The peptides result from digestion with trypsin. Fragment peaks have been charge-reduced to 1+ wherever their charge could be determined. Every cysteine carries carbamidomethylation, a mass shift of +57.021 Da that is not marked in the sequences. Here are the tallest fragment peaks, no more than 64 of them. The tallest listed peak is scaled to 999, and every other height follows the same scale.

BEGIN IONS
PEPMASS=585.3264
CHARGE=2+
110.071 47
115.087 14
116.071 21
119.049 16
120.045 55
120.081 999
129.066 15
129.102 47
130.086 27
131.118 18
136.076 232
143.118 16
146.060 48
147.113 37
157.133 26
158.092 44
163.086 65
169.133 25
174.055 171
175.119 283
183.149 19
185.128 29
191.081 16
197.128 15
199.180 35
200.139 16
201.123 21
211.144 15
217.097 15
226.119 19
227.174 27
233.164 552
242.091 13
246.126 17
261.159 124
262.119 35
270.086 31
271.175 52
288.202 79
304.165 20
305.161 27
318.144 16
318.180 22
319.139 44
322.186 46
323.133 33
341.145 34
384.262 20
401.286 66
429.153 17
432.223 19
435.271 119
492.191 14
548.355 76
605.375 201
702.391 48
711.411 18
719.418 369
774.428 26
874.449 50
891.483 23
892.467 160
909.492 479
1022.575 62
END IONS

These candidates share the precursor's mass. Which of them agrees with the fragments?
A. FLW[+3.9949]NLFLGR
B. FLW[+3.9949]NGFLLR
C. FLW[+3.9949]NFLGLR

Result: B, FLW[+3.9949]NGFLLR.

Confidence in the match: 0.90
Assigned peaks:
Imm-F	120.08
y1-NH3	158.09
y1	175.12
int. LL-CO	199.18
int. LL	227.17
a2	233.16
b2	261.16
y2-NH3	271.18
y2	288.20
int. LW[+3.9949]	304.17
int. GFL	318.18
int. NGF	319.14
y3-NH3	384.26
y3	401.29
int. NGFL	432.22
y4	548.36
y5	605.38
y6-NH3	702.39
y6	719.42
y7-NH3	892.47
y7	909.49
y8	1022.58